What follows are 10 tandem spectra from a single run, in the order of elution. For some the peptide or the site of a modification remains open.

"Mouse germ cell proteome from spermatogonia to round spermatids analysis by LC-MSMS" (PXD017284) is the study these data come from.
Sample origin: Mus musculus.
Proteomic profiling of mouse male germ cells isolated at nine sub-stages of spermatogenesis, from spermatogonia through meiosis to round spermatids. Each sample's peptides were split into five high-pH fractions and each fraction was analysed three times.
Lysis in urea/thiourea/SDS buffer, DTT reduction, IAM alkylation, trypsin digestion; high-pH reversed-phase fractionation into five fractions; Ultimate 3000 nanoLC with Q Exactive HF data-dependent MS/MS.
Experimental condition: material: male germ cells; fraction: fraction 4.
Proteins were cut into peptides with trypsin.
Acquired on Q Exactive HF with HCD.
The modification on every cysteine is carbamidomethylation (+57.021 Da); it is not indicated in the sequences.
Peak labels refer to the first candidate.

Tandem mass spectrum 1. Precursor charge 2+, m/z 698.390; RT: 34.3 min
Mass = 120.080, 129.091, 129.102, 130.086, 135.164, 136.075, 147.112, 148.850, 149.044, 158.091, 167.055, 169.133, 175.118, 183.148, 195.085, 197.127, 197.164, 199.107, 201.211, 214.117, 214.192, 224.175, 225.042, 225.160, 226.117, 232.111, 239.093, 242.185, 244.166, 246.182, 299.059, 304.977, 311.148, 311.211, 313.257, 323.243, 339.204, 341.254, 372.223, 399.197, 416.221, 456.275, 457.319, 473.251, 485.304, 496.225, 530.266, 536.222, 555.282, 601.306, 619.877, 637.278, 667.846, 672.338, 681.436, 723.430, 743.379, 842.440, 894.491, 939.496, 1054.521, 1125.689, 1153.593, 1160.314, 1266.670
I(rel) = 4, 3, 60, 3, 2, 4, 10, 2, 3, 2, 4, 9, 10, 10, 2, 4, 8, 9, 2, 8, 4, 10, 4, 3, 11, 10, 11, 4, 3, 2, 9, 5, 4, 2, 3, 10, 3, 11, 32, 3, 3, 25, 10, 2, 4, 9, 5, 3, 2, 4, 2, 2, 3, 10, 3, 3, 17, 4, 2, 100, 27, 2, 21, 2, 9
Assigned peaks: 175.118 (y1); 416.221 (y4); 473.251 (y5); 530.266 (y6); 601.306 (y7); 672.338 (y8); 743.379 (y9); 842.440 (y10); 939.496 (y11); 1054.521 (y12); 1153.593 (y13); 1266.670 (y14); 242.185 (b2); 341.254 (b3); 456.275 (b4); 723.430 (b7); 158.091 (y1-NH3); 399.197 (y4-NH3); 224.175 (b2-H2O); 225.160 (b2-NH3); 323.243 (b3-H2O); 214.192 (a2); 313.257 (a3); 169.133 (PV-CO internal); 197.127 (PV internal); 214.117 (AAA internal)
Candidate: KLVDPVAAAGGPGSR via the M+1 peak
Certainty: high, 99%
Could also be: nothing close
Calculated monoisotopic mass: 1393.7678 Da
Matched intensity: 54%
Precursor neutral mass: 1394.765 Da (M+1 peak)

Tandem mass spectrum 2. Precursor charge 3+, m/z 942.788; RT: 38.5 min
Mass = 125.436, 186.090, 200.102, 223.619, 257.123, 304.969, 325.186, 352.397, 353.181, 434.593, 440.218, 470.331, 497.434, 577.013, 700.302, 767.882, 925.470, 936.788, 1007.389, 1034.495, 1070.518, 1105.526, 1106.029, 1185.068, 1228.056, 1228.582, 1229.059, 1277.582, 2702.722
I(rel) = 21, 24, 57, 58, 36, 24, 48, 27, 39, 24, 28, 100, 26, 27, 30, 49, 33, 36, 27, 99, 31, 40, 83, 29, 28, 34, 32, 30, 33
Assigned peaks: 767.882 (y14 2+); 1034.495 (y19 2+); 1105.526 (y21 2+); 200.102 (b2); 257.123 (b3); 353.181 (b4-NH3); 1070.518 (b12-H2O); 1106.029 (y21 2+ 13C)
Candidate: QAGLSSAAAPFSSDSPRPTHPSPQSSTR via the M+2 peak
Certainty: low, 60%
Could also be: anything else (low, 40%)
Precursor neutral mass: 2825.342 Da (M+2 peak)

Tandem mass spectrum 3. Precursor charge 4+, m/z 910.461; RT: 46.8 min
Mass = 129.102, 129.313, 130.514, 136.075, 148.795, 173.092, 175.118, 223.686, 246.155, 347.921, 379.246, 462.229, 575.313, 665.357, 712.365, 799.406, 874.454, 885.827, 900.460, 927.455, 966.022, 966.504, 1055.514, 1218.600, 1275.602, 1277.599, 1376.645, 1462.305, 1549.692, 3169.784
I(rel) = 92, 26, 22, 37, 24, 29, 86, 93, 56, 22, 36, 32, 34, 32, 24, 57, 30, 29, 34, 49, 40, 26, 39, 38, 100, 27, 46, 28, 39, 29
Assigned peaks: 175.118 (y1); 246.155 (y2); 462.229 (y4); 575.313 (y5); 712.365 (y6); 799.406 (y7); 927.455 (y8); 1055.514 (y9); 1218.600 (y10); 1275.602 (y11); 1376.645 (y12); 379.246 (b3); 665.357 (b12 2+); 966.022 (b19 2+); 900.460 (b18-H2O 2+); 173.092 (TA internal); 136.075 (imm Y)
Candidate: KLHGLQTVSVHEASGTTAISATATGYQQSHLSEAR via the M+2 peak
Certainty: fairly high, 90%
Could also be: nothing close
Calculated monoisotopic mass: 3635.8292 Da
Matched intensity: 61%
Precursor neutral mass: 3637.815 Da (M+2 peak)

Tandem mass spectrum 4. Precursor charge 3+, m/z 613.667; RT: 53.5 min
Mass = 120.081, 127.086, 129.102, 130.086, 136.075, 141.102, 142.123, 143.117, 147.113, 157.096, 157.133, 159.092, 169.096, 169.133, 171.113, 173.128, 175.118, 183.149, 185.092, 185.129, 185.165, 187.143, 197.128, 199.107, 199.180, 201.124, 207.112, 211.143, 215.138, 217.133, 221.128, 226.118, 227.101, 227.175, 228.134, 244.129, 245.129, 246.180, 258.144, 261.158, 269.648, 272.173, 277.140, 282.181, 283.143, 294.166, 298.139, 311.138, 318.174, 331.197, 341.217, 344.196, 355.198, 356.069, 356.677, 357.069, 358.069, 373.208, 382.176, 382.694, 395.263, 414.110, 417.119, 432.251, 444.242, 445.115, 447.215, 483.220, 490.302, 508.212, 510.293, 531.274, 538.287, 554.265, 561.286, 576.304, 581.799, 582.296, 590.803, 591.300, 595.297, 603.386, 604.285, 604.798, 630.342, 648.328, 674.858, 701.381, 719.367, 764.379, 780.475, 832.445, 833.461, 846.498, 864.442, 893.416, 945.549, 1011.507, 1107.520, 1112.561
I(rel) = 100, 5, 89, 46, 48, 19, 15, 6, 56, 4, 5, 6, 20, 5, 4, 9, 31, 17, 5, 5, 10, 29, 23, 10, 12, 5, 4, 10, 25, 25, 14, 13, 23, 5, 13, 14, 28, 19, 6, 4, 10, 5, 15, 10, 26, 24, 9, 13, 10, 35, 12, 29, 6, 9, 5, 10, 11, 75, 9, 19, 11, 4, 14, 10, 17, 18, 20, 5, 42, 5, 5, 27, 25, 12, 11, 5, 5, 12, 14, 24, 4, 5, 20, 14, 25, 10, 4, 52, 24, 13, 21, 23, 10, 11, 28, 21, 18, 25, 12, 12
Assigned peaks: 147.113 (y1); 246.180 (y2); 197.128 (y3 2+); 490.302 (y4); 603.386 (y5); 846.498 (y7); 294.166 (b2); 538.287 (b4); 269.648 (b4 2+); 318.174 (b5 2+); 764.379 (b6); 382.694 (b6 2+); 893.416 (b7); 447.215 (b7 2+); 1107.520 (b9); 554.265 (b9 2+); 674.858 (b11 2+); 129.102 (y1-H2O); 130.086 (y1-NH3); 277.140 (b2-NH3); 373.208 (b3-H2O); 510.293 (a4); 344.196 (PFV internal); 120.081 (imm F)
Candidate: HRPFPEEVDKIPFVK via the M+1 peak
Certainty: high, 99%
Could also be: nothing close
Calculated monoisotopic mass: 1836.9887 Da
Matched intensity: 39%
Precursor neutral mass: 1837.979 Da (M+1 peak)

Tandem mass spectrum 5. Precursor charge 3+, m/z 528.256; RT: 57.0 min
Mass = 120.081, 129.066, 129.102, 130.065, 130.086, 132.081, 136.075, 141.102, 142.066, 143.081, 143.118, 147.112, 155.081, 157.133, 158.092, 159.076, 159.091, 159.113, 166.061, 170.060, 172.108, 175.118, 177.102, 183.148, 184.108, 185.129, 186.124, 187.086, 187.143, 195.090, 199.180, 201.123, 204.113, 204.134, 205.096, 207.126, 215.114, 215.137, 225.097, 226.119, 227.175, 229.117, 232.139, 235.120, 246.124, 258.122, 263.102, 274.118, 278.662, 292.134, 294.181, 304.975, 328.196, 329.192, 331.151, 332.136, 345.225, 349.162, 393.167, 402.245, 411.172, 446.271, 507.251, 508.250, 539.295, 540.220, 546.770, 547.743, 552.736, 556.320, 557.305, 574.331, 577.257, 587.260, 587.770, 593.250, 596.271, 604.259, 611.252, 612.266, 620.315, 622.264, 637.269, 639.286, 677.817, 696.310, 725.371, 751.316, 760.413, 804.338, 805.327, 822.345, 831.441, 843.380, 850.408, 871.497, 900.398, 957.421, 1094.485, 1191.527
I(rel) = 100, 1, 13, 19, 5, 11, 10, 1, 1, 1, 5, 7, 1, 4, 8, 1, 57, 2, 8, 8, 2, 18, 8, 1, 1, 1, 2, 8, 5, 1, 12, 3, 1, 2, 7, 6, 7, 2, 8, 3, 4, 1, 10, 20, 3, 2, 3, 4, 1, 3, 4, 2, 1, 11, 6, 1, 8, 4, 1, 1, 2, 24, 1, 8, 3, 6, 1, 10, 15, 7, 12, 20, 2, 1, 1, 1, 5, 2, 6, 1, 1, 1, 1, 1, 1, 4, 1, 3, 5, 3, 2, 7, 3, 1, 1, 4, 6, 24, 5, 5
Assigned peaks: 175.118 (y1); 232.139 (y2); 345.225 (y3); 446.271 (y4); 574.331 (y5); 760.413 (y6); 831.441 (y7); 349.162 (b3); 622.264 (b5); 751.316 (b6); 822.345 (b7); 158.092 (y1-NH3); 215.114 (y2-NH3); 328.196 (y3-NH3); 556.320 (y5-H2O); 557.305 (y5-NH3); 278.662 (y5-H2O 2+); 331.151 (b3-H2O); 332.136 (b3-NH3); 604.259 (b5-H2O); 804.338 (b7-H2O); 805.327 (b7-NH3); 184.108 (a2); 540.220 (HSWE internal); 637.269 (PHSWE internal); 159.091 (imm W)
Candidate: NPHSWEAWQTLGR via the M+1 peak
Certainty: high, 99%
Could also be: nothing close
Calculated monoisotopic mass: 1580.7484 Da
Matched intensity: 33%
Precursor neutral mass: 1581.746 Da (M+1 peak)

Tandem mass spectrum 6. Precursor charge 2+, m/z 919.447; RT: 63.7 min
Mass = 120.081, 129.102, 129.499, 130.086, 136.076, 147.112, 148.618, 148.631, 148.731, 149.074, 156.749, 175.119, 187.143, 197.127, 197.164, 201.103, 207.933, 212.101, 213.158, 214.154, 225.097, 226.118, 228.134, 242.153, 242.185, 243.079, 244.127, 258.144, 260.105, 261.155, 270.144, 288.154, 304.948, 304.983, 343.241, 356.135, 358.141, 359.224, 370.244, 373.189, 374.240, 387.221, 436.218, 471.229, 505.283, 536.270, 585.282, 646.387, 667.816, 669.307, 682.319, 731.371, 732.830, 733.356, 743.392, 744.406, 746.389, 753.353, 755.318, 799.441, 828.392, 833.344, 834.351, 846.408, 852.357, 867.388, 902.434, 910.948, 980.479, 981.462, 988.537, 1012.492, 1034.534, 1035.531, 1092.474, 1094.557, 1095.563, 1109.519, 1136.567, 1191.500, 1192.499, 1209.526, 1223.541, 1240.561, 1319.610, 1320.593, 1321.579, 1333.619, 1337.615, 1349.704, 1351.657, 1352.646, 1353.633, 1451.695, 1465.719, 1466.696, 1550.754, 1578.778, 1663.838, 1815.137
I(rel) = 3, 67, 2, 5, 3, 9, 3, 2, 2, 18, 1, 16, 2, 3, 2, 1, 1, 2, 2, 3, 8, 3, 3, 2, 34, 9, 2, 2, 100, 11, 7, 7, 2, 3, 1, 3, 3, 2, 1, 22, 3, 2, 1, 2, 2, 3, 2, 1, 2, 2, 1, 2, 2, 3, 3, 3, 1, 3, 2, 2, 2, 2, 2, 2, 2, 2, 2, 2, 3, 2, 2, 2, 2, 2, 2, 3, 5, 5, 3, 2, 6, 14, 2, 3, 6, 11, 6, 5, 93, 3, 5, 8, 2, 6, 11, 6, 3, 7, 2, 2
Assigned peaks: 147.112 (y1); 261.155 (y2); 374.240 (y3); 505.283 (y4); 753.353 (y6); 867.388 (y7); 980.479 (y8); 1109.519 (y9); 1240.561 (y10); 1337.615 (y11); 669.307 (y11 2+); 1465.719 (y12); 733.356 (y12 2+); 1578.778 (y13); 260.105 (b2); 373.189 (b3); 1333.619 (b11); 732.830 (b12 2+); 846.408 (b14 2+); 129.102 (y1-H2O); 130.086 (y1-NH3); 244.127 (y2-NH3); 1223.541 (y10-NH3); 1319.610 (y11-H2O); 1320.593 (y11-NH3); 243.079 (b2-NH3); 910.948 (p-NH3 2+); 212.101 (NP internal); 228.134 (IN internal); 242.185 (LK internal); 358.141 (PME internal); 370.244 (QLK internal); 682.319 (PMEINP internal)
Candidate: MQLKPMEINPEMLNK with a sodium ion in place of a proton (+21.982 Da) (unlocalised)
Certainty: fairly high, 90%
Could also be: nothing close
Precursor neutral mass: 1836.879 Da

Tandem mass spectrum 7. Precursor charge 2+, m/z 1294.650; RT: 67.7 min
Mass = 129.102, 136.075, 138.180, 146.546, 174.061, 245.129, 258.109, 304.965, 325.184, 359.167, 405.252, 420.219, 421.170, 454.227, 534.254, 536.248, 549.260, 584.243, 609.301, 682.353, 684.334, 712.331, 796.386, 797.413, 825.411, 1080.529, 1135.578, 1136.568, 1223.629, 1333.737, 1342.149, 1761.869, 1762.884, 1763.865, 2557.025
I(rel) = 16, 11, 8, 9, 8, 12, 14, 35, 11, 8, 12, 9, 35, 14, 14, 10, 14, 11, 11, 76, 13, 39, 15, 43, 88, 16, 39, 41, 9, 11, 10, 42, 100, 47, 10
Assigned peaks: 682.353 (y5); 796.386 (y6); 1135.578 (y9); 1761.869 (y16); 420.219 (b3); 549.260 (b4); 712.331 (b5); 825.411 (b6); 129.102 (y1-H2O); 684.334 (a5); 797.413 (a6); 325.184 (PVQ internal); 359.167 (NPF internal); 421.170 (YQE internal); 454.227 (PELN internal); 534.254 (QEYI internal); 536.248 (PFYQ internal); 136.075 (imm Y); 1762.884 (y16 13C)
Candidate: KYQEYIPVQSGASPELNPFYQK via the M+2 peak
Certainty: fairly high, 90%
Could also be: nothing close
Calculated monoisotopic mass: 2585.2802 Da
Matched intensity: 69%
Precursor neutral mass: 2587.285 Da (M+2 peak)

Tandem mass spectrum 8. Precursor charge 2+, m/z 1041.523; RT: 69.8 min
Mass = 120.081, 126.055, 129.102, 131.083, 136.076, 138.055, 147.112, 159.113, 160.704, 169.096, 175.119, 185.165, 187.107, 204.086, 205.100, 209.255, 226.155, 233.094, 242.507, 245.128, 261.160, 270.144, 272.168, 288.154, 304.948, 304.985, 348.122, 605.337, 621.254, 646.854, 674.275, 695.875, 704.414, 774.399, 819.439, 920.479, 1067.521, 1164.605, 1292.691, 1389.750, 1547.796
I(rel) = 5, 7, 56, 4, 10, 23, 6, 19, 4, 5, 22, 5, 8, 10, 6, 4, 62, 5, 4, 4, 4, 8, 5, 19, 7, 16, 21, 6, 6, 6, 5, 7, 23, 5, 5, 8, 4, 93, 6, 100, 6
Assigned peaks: 175.119 (y1); 605.337 (y5); 704.414 (y6); 819.439 (y7); 920.479 (y8); 1164.605 (y10); 1292.691 (y11); 646.854 (y11 2+); 1389.750 (y12); 1547.796 (y14); 187.107 (b2); 288.154 (b3); 621.254 (b6); 169.096 (b2-H2O); 270.144 (b3-H2O); 674.275 (b7-H2O); 159.113 (a2); 205.100 (TM-CO internal); 226.155 (PK internal); 233.094 (TM internal); 245.128 (PF internal); 348.122 (TMD internal); 120.081 (imm F)
Candidate: SVTMDSAPKPFTDVSIVMR via the M+1 peak
Certainty: high, 99%
Could also be: nothing close
Calculated monoisotopic mass: 2080.0333 Da
Matched intensity: 71%
Precursor neutral mass: 2081.031 Da (M+1 peak)

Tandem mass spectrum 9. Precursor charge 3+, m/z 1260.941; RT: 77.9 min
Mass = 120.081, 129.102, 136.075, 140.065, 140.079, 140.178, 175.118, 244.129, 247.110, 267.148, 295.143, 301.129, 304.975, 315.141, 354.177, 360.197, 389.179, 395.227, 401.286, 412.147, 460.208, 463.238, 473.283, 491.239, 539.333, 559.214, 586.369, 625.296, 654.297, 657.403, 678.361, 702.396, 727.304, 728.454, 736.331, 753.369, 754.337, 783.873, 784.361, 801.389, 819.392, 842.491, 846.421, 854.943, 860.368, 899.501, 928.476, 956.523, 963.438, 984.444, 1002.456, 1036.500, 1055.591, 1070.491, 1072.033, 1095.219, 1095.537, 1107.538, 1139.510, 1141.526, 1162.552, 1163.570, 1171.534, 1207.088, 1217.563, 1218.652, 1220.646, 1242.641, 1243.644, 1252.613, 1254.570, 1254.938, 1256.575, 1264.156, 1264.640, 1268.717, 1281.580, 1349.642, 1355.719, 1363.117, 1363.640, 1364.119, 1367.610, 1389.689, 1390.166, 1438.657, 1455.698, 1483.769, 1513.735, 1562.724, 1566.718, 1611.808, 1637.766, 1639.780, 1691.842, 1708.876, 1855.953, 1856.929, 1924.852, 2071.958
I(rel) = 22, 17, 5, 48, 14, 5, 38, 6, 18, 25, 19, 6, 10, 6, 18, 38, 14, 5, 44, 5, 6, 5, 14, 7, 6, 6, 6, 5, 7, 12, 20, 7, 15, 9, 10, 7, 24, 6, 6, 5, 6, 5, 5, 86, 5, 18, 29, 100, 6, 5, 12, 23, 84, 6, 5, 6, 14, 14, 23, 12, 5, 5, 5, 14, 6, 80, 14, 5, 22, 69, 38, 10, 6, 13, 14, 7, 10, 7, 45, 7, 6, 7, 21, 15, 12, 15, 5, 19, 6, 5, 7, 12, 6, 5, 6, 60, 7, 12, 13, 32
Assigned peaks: 175.118 (y1); 360.197 (y3); 473.283 (y4); 586.369 (y5); 657.403 (y6); 842.491 (y8); 899.501 (y9); 956.523 (y10); 1055.591 (y11); 1218.652 (y12); 1355.719 (y13); 678.361 (y13 2+); 1483.769 (y14); 1611.808 (y16); 1708.876 (y17); 854.943 (y17 2+); 1855.953 (y18); 928.476 (y18 2+); 1036.500 (y20 2+); 1072.033 (y21 2+); 1107.538 (y22 2+); 1207.088 (y24 2+); 1389.689 (y27 2+); 1513.735 (y29 2+); 295.143 (b2); 625.296 (b5); 754.337 (b6); 1002.456 (b8); 1139.510 (b9); 1367.610 (b11); 1438.657 (b12); 1566.718 (b13); 783.873 (b13 2+); 1637.766 (b14); 819.392 (b14 2+); 1924.852 (b17); 2071.958 (b18); 1281.580 (b23 2+); 1363.117 (b24 2+); 1691.842 (y17-NH3); 846.421 (y17-NH3 2+); 736.331 (b6-H2O); 984.444 (b8-H2O); 267.148 (a2); 354.177 (a3); 1254.938 (p-NH3 3+); 244.129 (DK internal); 301.129 (HY internal); 654.297 (PGAQHY internal); 120.081 (imm F); 136.075 (imm Y)
Candidate: FFSDKETFHDIAQAASEFPGAQHYVGGNAALIGQR via the M+1 peak
Certainty: high, 99%
Could also be: nothing close
Calculated monoisotopic mass: 3778.8128 Da
Matched intensity: 65%
Precursor neutral mass: 3779.801 Da (M+1 peak)

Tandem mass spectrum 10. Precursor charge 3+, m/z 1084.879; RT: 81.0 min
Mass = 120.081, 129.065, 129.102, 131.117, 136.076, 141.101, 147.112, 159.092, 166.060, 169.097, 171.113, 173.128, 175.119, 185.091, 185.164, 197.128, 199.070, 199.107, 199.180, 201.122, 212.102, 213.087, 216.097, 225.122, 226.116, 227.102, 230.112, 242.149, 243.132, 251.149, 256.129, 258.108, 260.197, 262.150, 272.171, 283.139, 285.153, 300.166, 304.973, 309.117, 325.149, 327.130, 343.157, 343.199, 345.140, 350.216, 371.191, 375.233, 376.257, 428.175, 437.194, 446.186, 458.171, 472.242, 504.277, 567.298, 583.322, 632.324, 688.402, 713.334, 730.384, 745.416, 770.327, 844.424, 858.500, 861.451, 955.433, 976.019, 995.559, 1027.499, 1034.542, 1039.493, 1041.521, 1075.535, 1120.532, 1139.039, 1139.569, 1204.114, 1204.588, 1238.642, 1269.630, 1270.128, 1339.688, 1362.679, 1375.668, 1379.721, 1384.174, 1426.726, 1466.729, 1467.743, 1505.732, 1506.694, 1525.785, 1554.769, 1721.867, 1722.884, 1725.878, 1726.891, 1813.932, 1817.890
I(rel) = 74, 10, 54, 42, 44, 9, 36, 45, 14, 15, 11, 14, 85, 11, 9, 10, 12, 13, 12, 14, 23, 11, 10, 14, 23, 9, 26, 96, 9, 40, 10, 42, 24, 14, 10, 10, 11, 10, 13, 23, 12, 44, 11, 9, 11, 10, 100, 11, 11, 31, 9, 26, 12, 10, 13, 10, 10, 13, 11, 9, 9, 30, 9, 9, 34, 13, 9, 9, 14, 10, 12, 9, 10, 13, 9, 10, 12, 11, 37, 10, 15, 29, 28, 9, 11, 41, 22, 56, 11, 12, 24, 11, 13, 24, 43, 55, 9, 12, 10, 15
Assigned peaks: 175.119 (y1); 262.150 (y2); 375.233 (y3); 504.277 (y4); 745.416 (y6); 858.500 (y7); 995.559 (y8); 1238.642 (y10); 1339.688 (y11); 1426.726 (y12); 1525.785 (y13); 1204.114 (y21 2+); 1269.630 (y22 2+); 1384.174 (y24 2+); 242.149 (b2); 371.191 (b3); 844.424 (b7); 1139.039 (y20-NH3 2+); 1375.668 (y24-NH3 2+); 225.122 (b2-NH3); 343.199 (a3); 327.130 (QES-H2O internal); 345.140 (QES internal); 1270.128 (y22 2+ 13C)
Candidate: IQELTQMLQESHSSLVSTNEHLLQELSR via the M+2 peak
Certainty: high, 98%
Could also be: nothing close
Calculated monoisotopic mass: 3249.6300 Da
Matched intensity: 34%
Precursor neutral mass: 3251.615 Da (M+2 peak)